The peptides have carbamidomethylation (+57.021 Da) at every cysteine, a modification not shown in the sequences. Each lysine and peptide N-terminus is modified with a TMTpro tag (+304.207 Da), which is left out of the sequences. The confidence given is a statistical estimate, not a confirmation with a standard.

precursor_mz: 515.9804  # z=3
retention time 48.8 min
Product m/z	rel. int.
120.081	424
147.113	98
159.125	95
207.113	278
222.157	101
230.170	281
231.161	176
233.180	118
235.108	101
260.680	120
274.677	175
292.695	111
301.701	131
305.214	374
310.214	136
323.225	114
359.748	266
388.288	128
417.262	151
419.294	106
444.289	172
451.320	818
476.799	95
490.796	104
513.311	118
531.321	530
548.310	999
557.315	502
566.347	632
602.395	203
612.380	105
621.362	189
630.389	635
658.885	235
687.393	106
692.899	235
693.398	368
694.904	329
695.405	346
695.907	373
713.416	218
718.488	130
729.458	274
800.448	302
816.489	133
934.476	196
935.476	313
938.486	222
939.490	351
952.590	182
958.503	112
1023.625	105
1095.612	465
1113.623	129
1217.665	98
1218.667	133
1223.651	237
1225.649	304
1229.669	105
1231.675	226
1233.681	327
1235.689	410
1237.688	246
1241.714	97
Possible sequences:
* RSVVSFDK (prob. 99%)
Chemical formula: C57[13C]14H118N14[15N]4O19
Matched intensity: 45%
Bonds covered: 6 of 7
Organism: Mus musculus
Fragment ions: [(451.320, "y1"), (566.347, "y2"), (713.416, "y3"), (800.448, "y4"), (231.161, "b1^2+"), (274.677, "b2^2+"), (417.262, "b5^2+"), (490.796, "b6^2+"), (1095.612, "b7"), (548.310, "b7^2+"), (695.405, "y3-18"), (531.321, "b2-17"), (630.389, "b3-17"), (729.458, "b4-17"), (816.489, "b5-17"), (207.113, "int(SF-28)"), (235.108, "int(SF)"), (120.081, "immonium F"), (305.214, "tag ion")]

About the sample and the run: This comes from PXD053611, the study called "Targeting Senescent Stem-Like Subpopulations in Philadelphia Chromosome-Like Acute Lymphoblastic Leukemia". The sample was sourced from Mus musculus. Conditions of this sample: run type: fraction series; material: leukemia cells from xenograft; health: CRLF2-rearranged Ph-like B-cell acute lymphoblastic leukemia; treatment: ruxolitinib in vivo; extract: TiO2 phosphopeptide enrichment; mixed channels: ruxolitinib 0, 3, 7, 28, 56 days in two xenograft models; fraction: 7. The proteins were cleaved with trypsin. Fragmentation: HCD; instrument: Q Exactive HF.